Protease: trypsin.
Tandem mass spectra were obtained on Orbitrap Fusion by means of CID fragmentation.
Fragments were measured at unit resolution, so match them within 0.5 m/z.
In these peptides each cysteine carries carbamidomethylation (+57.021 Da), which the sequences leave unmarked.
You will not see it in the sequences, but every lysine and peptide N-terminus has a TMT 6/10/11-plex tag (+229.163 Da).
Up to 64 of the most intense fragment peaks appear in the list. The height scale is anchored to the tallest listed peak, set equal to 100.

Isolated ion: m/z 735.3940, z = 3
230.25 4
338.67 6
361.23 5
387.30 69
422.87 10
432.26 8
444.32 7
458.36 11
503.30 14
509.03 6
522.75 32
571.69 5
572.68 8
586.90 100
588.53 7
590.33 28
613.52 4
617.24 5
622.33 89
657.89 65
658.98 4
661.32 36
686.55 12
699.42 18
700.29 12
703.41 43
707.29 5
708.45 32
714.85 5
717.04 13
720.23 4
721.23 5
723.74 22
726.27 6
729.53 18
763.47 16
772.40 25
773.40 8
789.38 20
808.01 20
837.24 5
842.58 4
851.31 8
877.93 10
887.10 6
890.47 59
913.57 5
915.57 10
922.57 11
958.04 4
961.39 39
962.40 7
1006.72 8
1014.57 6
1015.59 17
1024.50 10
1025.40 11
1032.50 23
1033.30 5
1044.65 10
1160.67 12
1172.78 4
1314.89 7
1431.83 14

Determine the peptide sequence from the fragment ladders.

Precursor m/z = 735.3940, charge = 3+, neutral mass = 2203.160 Da.

The y ions, taken from the C-terminus, build up from water plus a proton (19.018):
y ion 361.23: +342.21 = possibly R + W
y ion 432.26: +71.03 = A
y ion 503.30: +71.04 = A
y ion 590.33: +87.03 = S
y ion 661.32: +70.99 = A
y ion 789.38: +128.06 = Q
y ion 890.47: +101.09 = T
y ion 961.39: +70.92 = A
y ion 1032.50: +71.11 = A
y ion 1160.67: +128.17 = Q
y ion 1431.83: +271.16 = possibly D + R
From the end of the y ladder to the whole peptide (MH+): 772.34 = possibly K(+229.16) + W, after taking off the terminal +229.16

For the b series, read from the N-terminus and start from a proton (1.007):
b ion 915.57: +914.56 = a stretch that the mass alone does not identify
b ion 1044.65: +129.08 = E
b ion 1172.78: +128.13 = Q
b ion 1314.89: +142.11 = tentatively A + A

The complement of y 1431.83 lies 142.23 from b 915.57: tentatively A + A

Putting the steps together: <gap 772.34><gap 142.23>EQAATQASAA<gap 342.21>. This is not a full sequence.

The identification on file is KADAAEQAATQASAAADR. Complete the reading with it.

772.34: [TMT6plex]-K[TMT6plex]AD, 772.485 by calculation
142.23: AA, 142.074 by calculation
342.21: ADR, 342.165 by calculation
Peptide mass: 2203.160 Da (calculated).

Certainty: 0.99
Peak annotations:
- y3, 361.23
- b3++, 387.30
- b4++, 422.87
- y4, 432.26
- b5++, 458.36
- y5, 503.30
- b6++, 522.75
- b7++, 586.90
- y6, 590.33
- b8++, 622.33
- b9++, 657.89
- y7, 661.32
- b10-H2O++, 699.42
- b10++, 708.45
- prec-H2O+++, 729.53
- b11-H2O++, 763.47
- y8-NH3 or b11++, 772.40
- y8, 789.38
- b12++, 808.01
- b13-H2O++, 842.58
- b13++, 851.31
- b14-H2O++, 877.93
- b14++, 887.10
- y9, 890.47
- b15-H2O++, 913.57
- b5, 915.57
- b15++, 922.57
- b16++, 958.04
- y10, 961.39
- y10 isotope, 962.40
- b17-H2O++, 1006.72
- y11-H2O, 1014.57
- b17++, 1015.59
- y11, 1032.50
- y11 isotope, 1033.30
- b6, 1044.65
- y12, 1160.67
- b7, 1172.78
- b9, 1314.89
- y15, 1431.83